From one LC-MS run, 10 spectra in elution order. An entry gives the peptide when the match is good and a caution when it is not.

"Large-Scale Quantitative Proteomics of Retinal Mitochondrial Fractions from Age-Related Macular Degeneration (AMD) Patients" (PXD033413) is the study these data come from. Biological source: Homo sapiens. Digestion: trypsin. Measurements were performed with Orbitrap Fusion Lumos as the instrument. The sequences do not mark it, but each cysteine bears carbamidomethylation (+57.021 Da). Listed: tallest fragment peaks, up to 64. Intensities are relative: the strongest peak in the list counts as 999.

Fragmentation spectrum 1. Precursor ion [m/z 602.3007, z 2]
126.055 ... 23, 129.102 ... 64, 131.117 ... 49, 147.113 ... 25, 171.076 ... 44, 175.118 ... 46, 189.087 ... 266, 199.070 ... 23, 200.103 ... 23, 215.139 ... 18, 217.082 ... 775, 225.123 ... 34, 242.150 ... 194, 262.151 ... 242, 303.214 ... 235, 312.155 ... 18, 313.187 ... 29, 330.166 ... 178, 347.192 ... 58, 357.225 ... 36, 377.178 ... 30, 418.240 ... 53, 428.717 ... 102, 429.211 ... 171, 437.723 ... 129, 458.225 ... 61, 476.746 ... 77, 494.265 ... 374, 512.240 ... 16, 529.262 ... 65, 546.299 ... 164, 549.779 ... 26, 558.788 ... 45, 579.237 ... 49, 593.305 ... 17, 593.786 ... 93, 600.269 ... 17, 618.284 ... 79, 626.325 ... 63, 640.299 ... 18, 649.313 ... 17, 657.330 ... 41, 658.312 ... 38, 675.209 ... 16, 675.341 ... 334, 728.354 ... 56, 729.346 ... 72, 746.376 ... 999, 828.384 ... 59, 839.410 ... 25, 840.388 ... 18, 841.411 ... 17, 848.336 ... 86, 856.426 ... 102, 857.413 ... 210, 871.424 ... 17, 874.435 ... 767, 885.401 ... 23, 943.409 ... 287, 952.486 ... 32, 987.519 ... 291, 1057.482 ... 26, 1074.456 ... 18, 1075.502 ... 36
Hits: {"SEIQAEQDRK": "99%"}
Mods: none | Intensity explained: 79% | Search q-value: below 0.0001
Annotation:
147.11 y1
303.21 y2
418.24 y3
546.30 y4
675.34 y5
746.38 y6
874.44 y7
437.72 y7 2+
987.52 y8
494.27 y8 2+
558.79 y9 2+
217.08 b2
330.17 b3
458.23 b4
529.26 b5
1057.48 b9
129.10 y1-H2O
657.33 y5-H2O
729.35 y6-NH3
856.43 y7-H2O
857.41 y7-NH3
428.72 y7-H2O 2+
429.21 y7-NH3 2+
549.78 y9-H2O 2+
199.07 b2-H2O
312.16 b3-H2O
512.24 b5-NH3
640.30 b6-H2O
189.09 a2
593.79 precursor-NH3 2+
200.10 internal-QA
242.15 internal-IQ
313.19 internal-IQA
Likely co-fragmented peptide: ISRPGDSDDSR, 2+, precursor 602.78. Ions: y1 175.12, y2 262.15, b3 357.23, y3 377.18, y5 579.24, b6 626.33, b8 828.38, y8 848.34, b9 943.41

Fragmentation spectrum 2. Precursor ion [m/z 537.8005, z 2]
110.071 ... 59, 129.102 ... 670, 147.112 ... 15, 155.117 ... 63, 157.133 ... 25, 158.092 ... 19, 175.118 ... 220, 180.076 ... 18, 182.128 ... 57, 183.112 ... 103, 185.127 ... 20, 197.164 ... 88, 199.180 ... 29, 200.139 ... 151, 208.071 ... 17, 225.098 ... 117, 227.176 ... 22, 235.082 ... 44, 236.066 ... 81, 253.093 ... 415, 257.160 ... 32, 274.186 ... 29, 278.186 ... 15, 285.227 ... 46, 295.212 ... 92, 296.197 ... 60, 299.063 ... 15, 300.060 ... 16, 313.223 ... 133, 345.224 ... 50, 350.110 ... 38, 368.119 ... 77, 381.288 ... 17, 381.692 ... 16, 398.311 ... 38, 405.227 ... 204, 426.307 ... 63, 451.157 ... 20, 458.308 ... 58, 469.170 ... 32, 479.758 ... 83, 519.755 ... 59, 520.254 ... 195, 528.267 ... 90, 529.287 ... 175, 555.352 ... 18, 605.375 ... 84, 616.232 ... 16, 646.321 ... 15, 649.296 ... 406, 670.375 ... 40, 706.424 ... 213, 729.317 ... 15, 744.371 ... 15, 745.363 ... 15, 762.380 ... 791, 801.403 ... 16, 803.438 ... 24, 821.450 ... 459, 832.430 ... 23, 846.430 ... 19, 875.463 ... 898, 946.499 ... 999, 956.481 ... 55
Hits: {"KAILEDMVR": "99%"}
Mods: none | Intensity explained: 61% | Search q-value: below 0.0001
Annotation:
175.12 y1
274.19 y2
405.23 y3
520.25 y4
649.30 y5
762.38 y6
381.69 y6 2+
875.46 y7
946.50 y8
200.14 b2
313.22 b3
426.31 b4
555.35 b5
670.38 b6
158.09 y1-NH3
257.16 y2-NH3
744.37 y6-H2O
182.13 b2-H2O
183.11 b2-NH3
295.21 b3-H2O
296.20 b3-NH3
285.23 a3
398.31 a4
529.29 precursor-NH3 2+
157.13 internal-AI-CO
185.13 internal-AI
199.18 internal-IL-CO
227.18 internal-IL
Likely co-fragmented peptide: DHDTFLAVR, 2+, precursor 537.27. Ions: b2 253.09, y3 345.22, b3 368.12, y4 458.31, b4 469.17, y5 605.38, b5 616.23, y6 706.42, b6 729.32, y7 821.45

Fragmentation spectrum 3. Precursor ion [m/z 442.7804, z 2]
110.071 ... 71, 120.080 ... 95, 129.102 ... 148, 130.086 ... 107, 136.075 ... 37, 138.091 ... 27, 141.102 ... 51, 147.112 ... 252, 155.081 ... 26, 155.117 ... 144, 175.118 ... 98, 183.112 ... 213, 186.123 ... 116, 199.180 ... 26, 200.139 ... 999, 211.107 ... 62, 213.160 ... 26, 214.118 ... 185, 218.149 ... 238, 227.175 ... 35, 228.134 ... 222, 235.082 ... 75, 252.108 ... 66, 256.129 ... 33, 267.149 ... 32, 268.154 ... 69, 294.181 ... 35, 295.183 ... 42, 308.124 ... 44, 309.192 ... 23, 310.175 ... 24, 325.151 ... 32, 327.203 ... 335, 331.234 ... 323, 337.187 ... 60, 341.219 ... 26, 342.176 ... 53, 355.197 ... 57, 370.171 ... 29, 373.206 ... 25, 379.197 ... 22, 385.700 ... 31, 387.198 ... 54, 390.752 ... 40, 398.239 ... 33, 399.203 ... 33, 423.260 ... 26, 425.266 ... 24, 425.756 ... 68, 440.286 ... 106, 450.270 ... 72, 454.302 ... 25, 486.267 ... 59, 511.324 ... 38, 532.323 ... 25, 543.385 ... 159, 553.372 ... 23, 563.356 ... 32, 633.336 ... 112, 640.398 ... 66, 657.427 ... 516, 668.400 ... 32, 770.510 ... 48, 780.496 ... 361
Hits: {"NLNVILAK": "99%"}
Mods: none | Intensity explained: 62% | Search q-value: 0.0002
Annotation:
147.11 y1
218.15 y2
331.23 y3
543.39 y5
657.43 y6
770.51 y7
228.13 b2
342.18 b3
129.10 y1-H2O
130.09 y1-NH3
640.40 y6-NH3
211.11 b2-NH3
325.15 b3-NH3
200.14 a2
186.12 internal-NV-CO
199.18 internal-IL-CO
213.16 internal-VI
214.12 internal-NV
227.18 internal-IL
327.20 internal-LNV
440.29 internal-LNVI

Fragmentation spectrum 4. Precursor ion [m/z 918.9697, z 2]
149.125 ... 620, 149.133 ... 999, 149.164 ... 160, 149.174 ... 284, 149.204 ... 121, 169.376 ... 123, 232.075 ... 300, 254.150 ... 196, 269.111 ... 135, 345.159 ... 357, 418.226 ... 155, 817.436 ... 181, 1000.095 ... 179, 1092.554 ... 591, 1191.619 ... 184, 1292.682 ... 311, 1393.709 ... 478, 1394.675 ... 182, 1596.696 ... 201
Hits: {"ACLVTTVTSSGPSQSTIK": "90%"}
Mods: only the fixed ones | Intensity explained: 42% | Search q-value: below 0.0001
Annotation:
817.44 y8
1092.55 y11
1191.62 y12
1292.68 y13
1393.71 y14
232.08 b2
345.16 b3

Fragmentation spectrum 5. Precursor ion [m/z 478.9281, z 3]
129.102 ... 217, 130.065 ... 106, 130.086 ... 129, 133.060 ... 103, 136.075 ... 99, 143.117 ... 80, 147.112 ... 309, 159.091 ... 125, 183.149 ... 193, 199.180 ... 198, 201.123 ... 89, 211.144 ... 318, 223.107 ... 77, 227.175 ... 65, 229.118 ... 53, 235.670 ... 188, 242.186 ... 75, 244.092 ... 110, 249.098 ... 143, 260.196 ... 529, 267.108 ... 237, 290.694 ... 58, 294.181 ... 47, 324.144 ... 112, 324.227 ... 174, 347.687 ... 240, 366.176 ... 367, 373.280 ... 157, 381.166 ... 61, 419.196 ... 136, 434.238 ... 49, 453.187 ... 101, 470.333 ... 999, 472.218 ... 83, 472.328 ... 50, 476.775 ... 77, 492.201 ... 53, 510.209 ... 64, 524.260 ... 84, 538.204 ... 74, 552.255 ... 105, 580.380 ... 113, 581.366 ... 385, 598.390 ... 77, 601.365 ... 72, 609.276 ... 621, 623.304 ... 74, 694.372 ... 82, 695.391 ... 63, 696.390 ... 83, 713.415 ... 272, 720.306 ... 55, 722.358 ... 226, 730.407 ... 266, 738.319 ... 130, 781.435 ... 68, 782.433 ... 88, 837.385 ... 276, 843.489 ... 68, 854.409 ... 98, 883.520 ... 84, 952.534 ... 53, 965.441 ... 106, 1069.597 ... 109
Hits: {"VEHWGLDQPLLK": "99%"}
Mods: none | Intensity explained: 77% | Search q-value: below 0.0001
Annotation:
147.11 y1
260.20 y2
373.28 y3
470.33 y4
235.67 y4 2+
598.39 y5
713.42 y6
883.52 y8
1069.60 y9
229.12 b2
366.18 b3
552.26 b4
609.28 b5
722.36 b6
837.39 b7
419.20 b7 2+
965.44 b8
129.10 y1-H2O
130.09 y1-NH3
242.19 y2-H2O
581.37 y5-NH3
696.39 y6-NH3
201.12 a2
524.26 a4
183.15 internal-PL-CO
199.18 internal-LL-CO
211.14 internal-PL
227.18 internal-LL
244.09 internal-DQ
249.10 internal-EH-H2O
267.11 internal-EH
324.14 internal-HW
324.23 internal-PLL
381.17 internal-HWG
453.19 internal-EHW
472.22 internal-WGLD
510.21 internal-EHWG
159.09 W immonium

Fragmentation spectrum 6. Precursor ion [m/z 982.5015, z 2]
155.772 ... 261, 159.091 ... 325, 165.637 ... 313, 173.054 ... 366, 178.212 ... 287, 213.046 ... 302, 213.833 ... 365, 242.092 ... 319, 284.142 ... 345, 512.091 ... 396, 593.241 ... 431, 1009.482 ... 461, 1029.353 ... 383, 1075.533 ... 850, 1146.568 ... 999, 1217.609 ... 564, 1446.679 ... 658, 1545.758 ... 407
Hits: {"GTFLVTQAAAQALVSNGCR": "90%"}
Mods: only the fixed ones | Intensity explained: 40% | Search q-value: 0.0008
Annotation:
593.24 y5
1075.53 y10
1146.57 y11
1217.61 y12
1545.76 y15

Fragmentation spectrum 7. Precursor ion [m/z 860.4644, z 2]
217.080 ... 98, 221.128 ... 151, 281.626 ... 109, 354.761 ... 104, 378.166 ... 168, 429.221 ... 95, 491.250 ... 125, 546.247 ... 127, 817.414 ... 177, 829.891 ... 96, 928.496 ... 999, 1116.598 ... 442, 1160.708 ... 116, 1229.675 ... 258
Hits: {"TFELISVIKEEAANR": "90%"}
Mods: none | Intensity explained: 43% | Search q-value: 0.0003
Annotation:
817.41 y7
1116.60 y10
1229.68 y11
378.17 b3
491.25 b4
221.13 a2

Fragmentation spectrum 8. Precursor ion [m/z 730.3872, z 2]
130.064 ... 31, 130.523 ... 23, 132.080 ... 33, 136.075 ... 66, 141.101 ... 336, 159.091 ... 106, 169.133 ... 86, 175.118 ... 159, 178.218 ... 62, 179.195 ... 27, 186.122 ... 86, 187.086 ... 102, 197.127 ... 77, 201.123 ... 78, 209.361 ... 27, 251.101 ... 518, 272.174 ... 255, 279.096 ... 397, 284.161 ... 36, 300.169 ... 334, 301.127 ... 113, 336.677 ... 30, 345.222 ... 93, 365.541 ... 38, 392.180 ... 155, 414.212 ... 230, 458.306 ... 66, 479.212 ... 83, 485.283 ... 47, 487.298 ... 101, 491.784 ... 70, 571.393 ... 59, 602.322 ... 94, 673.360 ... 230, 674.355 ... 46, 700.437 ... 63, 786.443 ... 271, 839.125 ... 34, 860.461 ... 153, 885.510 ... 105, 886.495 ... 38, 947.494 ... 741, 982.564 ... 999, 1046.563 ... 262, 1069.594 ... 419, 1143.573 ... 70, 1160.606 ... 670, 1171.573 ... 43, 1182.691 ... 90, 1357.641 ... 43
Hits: {"LWNVSCELLGIR": "99%"}
Mods: only the fixed ones | Intensity explained: 39% | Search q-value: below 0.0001
Annotation:
175.12 y1
345.22 y3
458.31 y4
571.39 y5
700.44 y6
860.46 y7
947.49 y8
1046.56 y9
1160.61 y10
300.17 b2
414.21 b3
1143.57 y10-NH3
272.17 a2
159.09 W immonium
Likely co-fragmented peptide: DYLSPVLADLAQR, 2+, precursor 730.89. Ions: b2 279.10, b3 392.18, b4 479.21, y4 487.30, y5 602.32, y6 673.36, y7 786.44, y8 885.51, y9 982.56, y10 1069.59

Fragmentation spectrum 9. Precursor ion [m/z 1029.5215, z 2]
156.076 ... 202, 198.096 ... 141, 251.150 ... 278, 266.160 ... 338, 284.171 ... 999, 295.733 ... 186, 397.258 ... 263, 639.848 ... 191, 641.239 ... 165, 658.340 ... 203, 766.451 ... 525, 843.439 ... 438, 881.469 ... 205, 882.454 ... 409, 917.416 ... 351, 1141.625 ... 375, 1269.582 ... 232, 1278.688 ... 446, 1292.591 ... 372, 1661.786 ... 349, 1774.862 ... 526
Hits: {"IHRSPLCEYMINFIHK": "60%"}
Annotation:
284.17 y2
397.26 y3
251.15 b2
1661.79 b13
1774.86 b14
266.16 y2-H2O
1269.58 b10-H2O

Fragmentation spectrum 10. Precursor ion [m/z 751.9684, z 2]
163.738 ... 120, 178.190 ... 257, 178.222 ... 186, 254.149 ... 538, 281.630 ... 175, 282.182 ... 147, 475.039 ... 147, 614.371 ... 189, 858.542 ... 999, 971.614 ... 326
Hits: {"ATVFLLPALIFAVK": "60%"}
Annotation:
858.54 y8
971.61 y9
254.15 b3-H2O
282.18 internal-LPA